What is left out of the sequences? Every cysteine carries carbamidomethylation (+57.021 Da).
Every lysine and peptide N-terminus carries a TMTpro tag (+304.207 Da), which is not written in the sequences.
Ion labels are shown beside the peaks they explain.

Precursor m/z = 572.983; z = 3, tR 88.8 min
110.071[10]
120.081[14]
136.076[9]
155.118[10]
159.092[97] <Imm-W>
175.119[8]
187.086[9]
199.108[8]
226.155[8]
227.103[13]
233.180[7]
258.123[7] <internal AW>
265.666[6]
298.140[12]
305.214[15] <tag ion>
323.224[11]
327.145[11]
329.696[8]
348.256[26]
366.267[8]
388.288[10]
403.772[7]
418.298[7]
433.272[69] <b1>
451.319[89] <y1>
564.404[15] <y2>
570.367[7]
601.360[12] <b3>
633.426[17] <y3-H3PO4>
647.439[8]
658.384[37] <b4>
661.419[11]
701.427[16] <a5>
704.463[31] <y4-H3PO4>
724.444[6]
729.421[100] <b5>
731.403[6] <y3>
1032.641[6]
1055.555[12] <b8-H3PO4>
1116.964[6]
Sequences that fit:
- QPAGAWAS(ph)IK | 0.99
Mods: phosphorylation on S8 | Monoisotopic mass: 1715.9257 Da | Cleavages seen: 7 of 9 | Protein: A-kinase anchor protein 5 (Akap5, P24587) | Protein positions: 72-81 | Observed mass: 1715.927 Da | Residues the ladder does not order: P2-A3, W6-A7

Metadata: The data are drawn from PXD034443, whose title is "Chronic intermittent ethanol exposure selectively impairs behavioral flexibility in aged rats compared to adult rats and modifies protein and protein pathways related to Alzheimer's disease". The sample analysed here came from Rattus norvegicus. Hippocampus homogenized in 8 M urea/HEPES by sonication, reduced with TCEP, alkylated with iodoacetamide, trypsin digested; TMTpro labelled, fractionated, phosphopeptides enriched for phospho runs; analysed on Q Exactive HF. The sample: material: hippocampus; time: aged (70 weeks old at start); extract: phosphopeptide enrichment; tmt mix: ethanol gavage and water gavage rats; fraction: 5. Protease used: trypsin. MS used: Q Exactive HF.